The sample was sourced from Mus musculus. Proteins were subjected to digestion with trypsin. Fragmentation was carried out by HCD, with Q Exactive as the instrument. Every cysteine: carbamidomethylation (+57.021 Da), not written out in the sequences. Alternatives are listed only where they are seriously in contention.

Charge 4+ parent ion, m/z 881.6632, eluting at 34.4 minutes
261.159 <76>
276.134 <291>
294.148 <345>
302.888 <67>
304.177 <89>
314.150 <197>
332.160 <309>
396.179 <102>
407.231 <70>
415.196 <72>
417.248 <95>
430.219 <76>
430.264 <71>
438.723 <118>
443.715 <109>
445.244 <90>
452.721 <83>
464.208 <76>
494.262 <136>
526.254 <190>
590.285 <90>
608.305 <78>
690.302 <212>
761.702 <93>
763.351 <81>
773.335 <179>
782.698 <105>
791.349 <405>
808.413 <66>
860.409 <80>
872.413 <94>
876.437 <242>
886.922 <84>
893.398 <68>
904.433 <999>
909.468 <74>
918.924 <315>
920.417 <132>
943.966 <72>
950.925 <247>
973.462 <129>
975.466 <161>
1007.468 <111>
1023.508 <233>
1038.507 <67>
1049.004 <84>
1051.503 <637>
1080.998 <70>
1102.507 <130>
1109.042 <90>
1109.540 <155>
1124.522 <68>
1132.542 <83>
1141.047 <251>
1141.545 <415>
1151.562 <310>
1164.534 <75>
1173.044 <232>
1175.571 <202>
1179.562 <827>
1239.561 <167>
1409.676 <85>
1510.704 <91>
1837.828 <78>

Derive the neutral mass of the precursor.
In daltons, 3522.624, from (m/z − 1.00728) × 4.

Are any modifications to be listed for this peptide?
Yep: oxidation on M15 and oxidation on M29.

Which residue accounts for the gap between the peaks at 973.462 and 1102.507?
For a gap of 129.045, the match is glutamate (E), with residue mass 129.043.

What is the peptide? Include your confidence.
1. FRCPETLFQPSFIGM[Oxidation]ESAGIHETTYNSIM[Oxidation]K, 99%

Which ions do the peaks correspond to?
internal-LF 261.159, internal-FQ 276.134, y2 294.148, b2 304.177, internal-PSF-H2O 314.150, internal-PSF 332.160, b6 2+ 396.179, y3 407.231, y4-CH4SO 430.264, b7-H2O 2+ 443.715, internal-PSFI 445.244, b7 2+ 452.721, b3 464.208, y4 494.262, b8 2+ 526.254, b9 2+ 590.285, y5 608.305, b5 690.302, a6 763.351, b6-H2O 773.335, b6 791.349, y7 872.413, a7 876.437, b7 904.433, y8-CH4SO 909.468, y17-CH4SO 2+ 918.924, y17 2+ 950.925, y8 973.462, y18-CH4SO 2+ 975.466, y18 2+ 1007.468, a8 1023.508, y9-CH4SO 1038.507, y19-CH4SO 2+ 1049.004, b8 1051.503, y19 2+ 1080.998, y9 1102.507, y20 2+ 1124.522, y21-CH4SO 2+ 1141.047, y21-CH4SO 2+ isotope 1141.545, a9 1151.562, y21-NH3 2+ 1164.534, y21 2+ 1173.044, y10-CH4SO 1175.571, b9 1179.562, y10 1239.561, y12 1409.676, b12 1510.704

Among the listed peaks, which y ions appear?
y2, y3, y4, y5, y7, y8, y9, y10, y12, y17, y18, y19, y20 and y21.

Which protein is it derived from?
Actin, alpha skeletal muscle (Acta1, P68134), residues 257 to 286; number of other genes with the same peptide: 4.

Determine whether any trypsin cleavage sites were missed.
missed=1; after R2.